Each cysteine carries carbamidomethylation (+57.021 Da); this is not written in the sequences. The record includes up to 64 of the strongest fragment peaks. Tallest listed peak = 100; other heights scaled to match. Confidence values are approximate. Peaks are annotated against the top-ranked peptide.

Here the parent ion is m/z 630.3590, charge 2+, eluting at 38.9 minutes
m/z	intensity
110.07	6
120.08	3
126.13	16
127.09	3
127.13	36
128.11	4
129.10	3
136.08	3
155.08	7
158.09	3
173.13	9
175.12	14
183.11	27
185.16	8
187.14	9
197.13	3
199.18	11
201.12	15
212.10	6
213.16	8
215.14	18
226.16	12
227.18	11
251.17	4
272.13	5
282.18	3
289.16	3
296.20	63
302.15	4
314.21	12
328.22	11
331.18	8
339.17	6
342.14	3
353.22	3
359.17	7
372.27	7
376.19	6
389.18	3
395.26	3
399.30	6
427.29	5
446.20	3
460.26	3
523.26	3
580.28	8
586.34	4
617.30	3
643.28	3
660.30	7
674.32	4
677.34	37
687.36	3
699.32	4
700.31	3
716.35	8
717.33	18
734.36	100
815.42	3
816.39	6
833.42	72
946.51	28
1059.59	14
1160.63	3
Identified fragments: y1+ (175.12), y2+ (289.16), y3+ (376.19), y4+ (523.26), y5+ (580.28), y6+ (677.34), y6++ (339.17), y7+ (734.36), y8+ (833.42), y9+ (946.51), y10+ (1059.59), b2+ (201.12), b3+ (314.21), b4+ (427.29), y1-NH3+ (158.09), y2-NH3+ (272.13), y3-NH3+ (359.17), y7-H2O+ (716.35), y7-NH3+ (717.33), y8-H2O+ (815.42), y8-NH3+ (816.39), b2-H2O+ (183.11), b3-H2O+ (296.20), a2+ (173.13), a4+ (399.30), int GP-CO (127.09), int GP (155.08), int LV-CO (185.16), int TL-CO (187.14), int TL-H2O (197.13), int LL-CO (199.18), int GPG (212.10), int LV (213.16), int TL (215.14), int LL (227.18), int PGF (302.15), int TLL (328.22), int PGFS (389.18), immonium F (120.08)
Putative IDs: {"VTLLVGPGFSNR": 0.99}
Elemental formula: C57H94N16O16
Monoisotopic mass: 1258.7034 Da
Protein: Lsr2 DNA-binding domain-containing protein (KCV87_00730, A0AA45L7X4)
Position in protein: 508-519
Taxon: Actinosynnema pretiosum
Precursor neutral mass: 1258.703 Da

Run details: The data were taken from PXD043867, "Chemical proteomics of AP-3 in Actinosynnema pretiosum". The sample comes from Actinosynnema pretiosum. Conditions of this sample: strain: ATCC 31280; material: mycelium cell lysate; genotype: wild type; extract: photoaffinity probe pull-down, streptavidin enrichment; tmt mix: dead-YNE control probe (126) and QG-YNE AP-3 probe (127). Enzyme used for proteolysis: trypsin. Peptides were fragmented with HCD and the spectra were recorded on Orbitrap Fusion Lumos.